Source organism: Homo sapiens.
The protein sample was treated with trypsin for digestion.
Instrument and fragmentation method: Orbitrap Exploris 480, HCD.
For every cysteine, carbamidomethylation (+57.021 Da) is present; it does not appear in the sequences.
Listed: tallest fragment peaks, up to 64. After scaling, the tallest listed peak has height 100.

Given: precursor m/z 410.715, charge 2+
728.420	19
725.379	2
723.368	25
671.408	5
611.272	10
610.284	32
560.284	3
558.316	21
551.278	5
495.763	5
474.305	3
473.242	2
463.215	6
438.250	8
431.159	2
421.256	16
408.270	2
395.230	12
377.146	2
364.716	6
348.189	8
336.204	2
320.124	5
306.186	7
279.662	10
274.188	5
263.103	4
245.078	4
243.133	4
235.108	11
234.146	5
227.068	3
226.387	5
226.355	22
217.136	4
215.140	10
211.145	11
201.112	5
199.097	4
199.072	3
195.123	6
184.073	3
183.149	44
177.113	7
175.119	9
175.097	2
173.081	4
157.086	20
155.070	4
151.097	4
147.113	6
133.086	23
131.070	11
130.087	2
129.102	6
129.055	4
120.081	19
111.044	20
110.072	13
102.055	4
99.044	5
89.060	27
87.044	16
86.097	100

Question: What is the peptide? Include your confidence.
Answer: PLFDNSK
Reliability: 99%
Alternatives: none

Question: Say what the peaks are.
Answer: 147.113 -> y1 +K; 234.146 -> y2 +S; 348.189 -> y3 +N; 463.215 -> y4 +D; 610.284 -> y5 +F; 723.368 -> y6 +L; 211.145 -> b2 +PL; 473.242 -> b4 +FD; 129.102 -> y1-H2O; 130.087 -> y1-NH3; 183.149 -> a2; 377.146 -> FDN internal; 86.097 -> imm(L/I); 120.081 -> imm(F)

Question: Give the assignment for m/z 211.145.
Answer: m/z 211.145 = b2; the first 2 residues (PL), charge 1+.